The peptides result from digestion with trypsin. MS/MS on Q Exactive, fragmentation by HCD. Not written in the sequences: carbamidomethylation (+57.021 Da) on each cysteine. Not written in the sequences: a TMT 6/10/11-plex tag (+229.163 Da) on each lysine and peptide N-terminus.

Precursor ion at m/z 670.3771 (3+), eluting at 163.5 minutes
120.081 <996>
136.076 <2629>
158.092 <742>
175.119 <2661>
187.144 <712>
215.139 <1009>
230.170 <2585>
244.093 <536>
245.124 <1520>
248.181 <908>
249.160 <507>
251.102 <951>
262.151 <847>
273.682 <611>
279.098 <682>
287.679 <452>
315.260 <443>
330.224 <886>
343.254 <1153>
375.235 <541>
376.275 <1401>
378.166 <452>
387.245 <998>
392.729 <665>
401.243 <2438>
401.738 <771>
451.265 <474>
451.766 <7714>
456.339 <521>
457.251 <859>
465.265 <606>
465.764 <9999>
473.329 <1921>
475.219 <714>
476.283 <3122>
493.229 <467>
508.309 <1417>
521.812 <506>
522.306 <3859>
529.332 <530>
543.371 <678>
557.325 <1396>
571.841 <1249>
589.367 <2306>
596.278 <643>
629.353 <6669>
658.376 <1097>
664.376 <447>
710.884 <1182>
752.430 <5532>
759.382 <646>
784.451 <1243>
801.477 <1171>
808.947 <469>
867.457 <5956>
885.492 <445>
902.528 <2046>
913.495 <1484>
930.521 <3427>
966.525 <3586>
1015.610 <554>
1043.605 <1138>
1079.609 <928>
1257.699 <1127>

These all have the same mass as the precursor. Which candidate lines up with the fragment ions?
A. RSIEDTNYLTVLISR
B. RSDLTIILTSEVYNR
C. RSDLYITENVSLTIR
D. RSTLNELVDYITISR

Candidate D. Count of matched b and y ions: 3 for A, 2 for B, 4 for C and 20 for D.

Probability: 0.99
Explained peaks:
136.076: Imm-Y
158.092: y1-NH3
175.119: y1
187.144: int(TL-CO)
215.139: int(TL)
230.170: tag ion
244.093: int(NE)
245.124: y2-NH3
251.102: int(DY-CO)
262.151: y2
279.098: int(DY)
287.679: b3 2+
375.235: y3
378.166: int(VDY)
392.729: b5-NH3 2+
401.243: b5 2+
457.251: b6-NH3 2+
465.764: b6 2+
476.283: y4
493.229: int(DYIT)
522.306: b7 2+
557.325: b3-NH3
571.841: b8 2+
589.367: y5
629.353: b9 2+
664.376: precursor-H2O 3+
710.884: b10 2+
752.430: y6
784.451: b5-NH3
801.477: b5
808.947: b12-H2O 2+
867.457: y7
902.528: a6
913.495: b6-NH3
930.521: b6
966.525: y8
1015.610: a7
1043.605: b7
1079.609: y9
1257.699: b9